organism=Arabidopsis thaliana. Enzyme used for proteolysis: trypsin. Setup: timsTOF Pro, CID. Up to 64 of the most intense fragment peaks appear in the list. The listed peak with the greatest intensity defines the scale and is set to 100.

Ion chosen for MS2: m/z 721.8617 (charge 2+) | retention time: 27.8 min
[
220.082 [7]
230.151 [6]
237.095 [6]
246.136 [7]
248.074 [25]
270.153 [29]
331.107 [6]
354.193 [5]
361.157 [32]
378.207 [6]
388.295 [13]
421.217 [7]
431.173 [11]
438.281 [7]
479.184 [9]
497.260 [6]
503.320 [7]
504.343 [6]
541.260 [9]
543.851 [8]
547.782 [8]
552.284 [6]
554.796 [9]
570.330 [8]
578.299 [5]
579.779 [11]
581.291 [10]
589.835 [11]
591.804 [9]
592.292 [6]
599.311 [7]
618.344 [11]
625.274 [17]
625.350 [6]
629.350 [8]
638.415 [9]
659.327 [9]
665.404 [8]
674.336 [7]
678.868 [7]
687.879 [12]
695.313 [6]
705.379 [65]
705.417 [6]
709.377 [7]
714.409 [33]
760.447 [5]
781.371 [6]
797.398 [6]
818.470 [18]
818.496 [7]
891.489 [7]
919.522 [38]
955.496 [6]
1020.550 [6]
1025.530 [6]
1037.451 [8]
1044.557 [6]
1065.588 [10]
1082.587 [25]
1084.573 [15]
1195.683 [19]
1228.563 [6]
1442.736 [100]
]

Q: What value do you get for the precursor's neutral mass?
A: Mass (neutral) 1441.709 Da, computed as (m/z − 1.00728) × 2.

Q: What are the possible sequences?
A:
- SC[Carbamidomethyl]LYTISN[Deamidated]DIKK (98%)

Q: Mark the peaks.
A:
| m/z | ion |
|---|---|
| 248.07 | b2 |
| 361.16 | b3 |
| 378.21 | int(LYT) |
| 388.30 | y3 |
| 503.32 | y4 |
| 589.84 | y10-NH3++ |
| 618.34 | y5 |
| 625.27 | b5 |
| 705.38 | y6 |
| 818.47 | y7 |
| 919.52 | y8 |
| 1037.45 | b9-H2O |
| 1082.59 | y9 |
| 1195.68 | y10 |
| 1442.74 | prec |

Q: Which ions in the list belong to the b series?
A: b2, b3 and b5.

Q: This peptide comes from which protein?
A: Large ribosomal subunit protein bL20c (rpl20, P56794), residues 106 to 117.

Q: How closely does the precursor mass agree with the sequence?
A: Referenced to the computed m/z of 721.8634, the error is -2.4 ppm.